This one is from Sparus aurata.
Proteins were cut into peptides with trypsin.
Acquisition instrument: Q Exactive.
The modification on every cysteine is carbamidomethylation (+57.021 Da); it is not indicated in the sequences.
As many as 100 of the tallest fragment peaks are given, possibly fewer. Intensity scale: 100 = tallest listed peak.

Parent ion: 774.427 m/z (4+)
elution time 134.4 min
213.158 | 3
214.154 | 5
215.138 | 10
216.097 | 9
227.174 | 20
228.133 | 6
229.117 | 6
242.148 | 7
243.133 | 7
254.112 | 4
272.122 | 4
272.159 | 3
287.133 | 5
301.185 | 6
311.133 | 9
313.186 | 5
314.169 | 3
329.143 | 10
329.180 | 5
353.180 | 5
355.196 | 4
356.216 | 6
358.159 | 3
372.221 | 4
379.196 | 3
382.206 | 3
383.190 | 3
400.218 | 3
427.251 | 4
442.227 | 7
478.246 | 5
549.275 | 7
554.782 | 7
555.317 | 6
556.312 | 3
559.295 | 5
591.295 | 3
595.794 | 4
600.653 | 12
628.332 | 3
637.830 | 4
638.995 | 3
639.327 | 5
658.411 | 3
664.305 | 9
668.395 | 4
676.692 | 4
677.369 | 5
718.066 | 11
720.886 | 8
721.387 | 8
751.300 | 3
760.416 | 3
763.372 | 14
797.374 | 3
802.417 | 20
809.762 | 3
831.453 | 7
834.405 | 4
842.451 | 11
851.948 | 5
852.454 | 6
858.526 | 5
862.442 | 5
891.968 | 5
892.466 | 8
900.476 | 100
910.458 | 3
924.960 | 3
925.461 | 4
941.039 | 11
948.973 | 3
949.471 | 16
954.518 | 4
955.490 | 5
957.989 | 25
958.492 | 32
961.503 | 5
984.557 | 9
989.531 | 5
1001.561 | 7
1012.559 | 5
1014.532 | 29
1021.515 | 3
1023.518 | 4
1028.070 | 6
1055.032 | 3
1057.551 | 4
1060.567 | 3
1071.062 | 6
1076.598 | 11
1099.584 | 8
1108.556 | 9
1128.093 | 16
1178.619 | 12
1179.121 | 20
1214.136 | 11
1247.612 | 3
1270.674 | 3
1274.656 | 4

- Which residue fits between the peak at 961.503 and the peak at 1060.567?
  The distance between the peaks is 99.064, which fits the residue mass of valine (V), 99.068.

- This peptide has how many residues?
  A total of 28 residues.

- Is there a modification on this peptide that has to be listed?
  No, nothing to report.

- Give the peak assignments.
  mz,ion
961.503,y8
1060.567,y9 +V
677.369,y11 2+ +HR
720.886,y12 2+ +S
802.417,y13 2+ +Y
851.948,y14 2+ +V
900.476,y15 2+ +P
600.653,y15 3+
957.989,y16 2+ +D
638.995,y16 3+
1014.532,y17 2+ +I
676.692,y17 3+
1099.584,y19 2+ +GI
1128.093,y20 2+ +G
1178.619,y21 2+ +T
1214.136,y22 2+ +A
809.762,y22 3+
1270.674,y23 2+ +I
227.174,b2 +LL
356.216,b3 +E
427.251,b4 +A
668.395,b6 +QI
954.518,b10
287.133,y2-NH3
891.968,y15-NH3 2+
949.471,y16-NH3 2+
214.154,int(QI-CO)
215.138,int(LE-CO)
216.097,int(TGG)
228.133,int(VQ)
229.117,int(ID)
242.148,int(QI)
243.133,int(LE)
311.133,int(EAQ-H2O)
313.186,int(AQI)
314.169,int(LEA)
329.143,int(EAQ)
329.180,int(TGGI)
442.227,int(LEAQ)
639.327,y16 3+ iso1
721.387,y12 2+ iso1
852.454,y14 2+ iso1
892.466,y15-NH3 2+ iso1
958.492,y16 2+ iso1
1179.121,y21 2+ iso1

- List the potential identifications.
  LLEAQIATGGIIDPVYSHRVPVQVAYER
Reliability: high, 90%

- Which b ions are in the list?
  b2, b3, b4, b6 and b10.

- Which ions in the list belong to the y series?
  y8, y9, y11, y12, y13, y14, y15, y16, y17, y19, y20, y21, y22 and y23.

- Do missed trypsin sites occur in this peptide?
  After R19; 1 in total.